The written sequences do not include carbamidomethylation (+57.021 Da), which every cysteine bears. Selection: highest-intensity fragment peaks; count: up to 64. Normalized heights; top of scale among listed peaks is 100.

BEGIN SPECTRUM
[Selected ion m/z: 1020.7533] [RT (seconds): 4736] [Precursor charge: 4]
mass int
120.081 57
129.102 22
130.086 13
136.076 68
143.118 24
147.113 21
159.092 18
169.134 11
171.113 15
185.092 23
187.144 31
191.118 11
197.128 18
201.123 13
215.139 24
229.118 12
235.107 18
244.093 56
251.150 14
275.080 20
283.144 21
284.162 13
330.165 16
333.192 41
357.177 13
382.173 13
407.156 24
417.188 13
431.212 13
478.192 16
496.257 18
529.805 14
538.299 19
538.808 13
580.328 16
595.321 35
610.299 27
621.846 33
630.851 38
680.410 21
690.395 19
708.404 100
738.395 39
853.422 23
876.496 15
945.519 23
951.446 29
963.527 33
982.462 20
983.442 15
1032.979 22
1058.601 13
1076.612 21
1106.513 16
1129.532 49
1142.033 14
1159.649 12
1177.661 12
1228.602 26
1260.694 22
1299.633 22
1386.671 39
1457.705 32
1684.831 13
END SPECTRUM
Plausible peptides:
#1 GLTSVHLPASLTTIDQYAFYGCGGLASAVFEDKNYWK [0.99]
Modified residues: only the fixed ones
Backbone bonds with an ion: 24 of 36
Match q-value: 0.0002
Protein match: Surface antigen BspA, putative (TDE_2258, Q73KG0)
Taxon: Treponema denticola
Neutral mass: 4078.984 Da
Stretches of unproven order: G1-L2, T3-H6, P8-A9, T13-Y17, G21-C22, G23-L25
Assigned peaks: y1 147.11, y2 333.19, y3 496.26, y4 610.30, y5 738.40, y6 853.42, y7 982.46, y8 1129.53, y9 1228.60, y10 1299.63, y11 1386.67, y12 1457.71, y15 1684.83, y17++ 951.45, y18++ 1032.98, y19++ 1106.51, y20++ 1142.03, b2 171.11, b6 595.32, b7 708.40, b9 876.50, b10 963.53, b11 1076.61, b11++ 538.81, b12 1177.66, y1-H2O 129.10, y1-NH3 130.09, b7-H2O 690.40, b10-H2O 945.52, b11-H2O 1058.60, b11-H2O++ 529.81, b12-H2O 1159.65, b12-H2O++ 580.33, b13-H2O 1260.69, b13-H2O++ 630.85, a2 143.12, a7 680.41, internal LT-CO 187.14, internal LT-H2O 197.13, internal SL 201.12, internal LT 215.14, internal ID 229.12, internal YA 235.11, internal DQ 244.09, internal HL 251.15, internal GCG 275.08, internal TID 330.17, internal IDQ 357.18, internal YAF 382.17, internal DQY 407.16, internal TTID 431.21, internal DQYA 478.19, imm. F 120.08, imm. Y 136.08, imm. W 159.09

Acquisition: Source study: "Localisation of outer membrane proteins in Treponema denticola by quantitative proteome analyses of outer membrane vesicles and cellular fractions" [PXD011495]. The specimen is from Treponema denticola ATCC 35405. Recorded for this sample: strain: ATCC 35405. Peptides were generated by digestion with trypsin. Acquisition instrument: Q Exactive.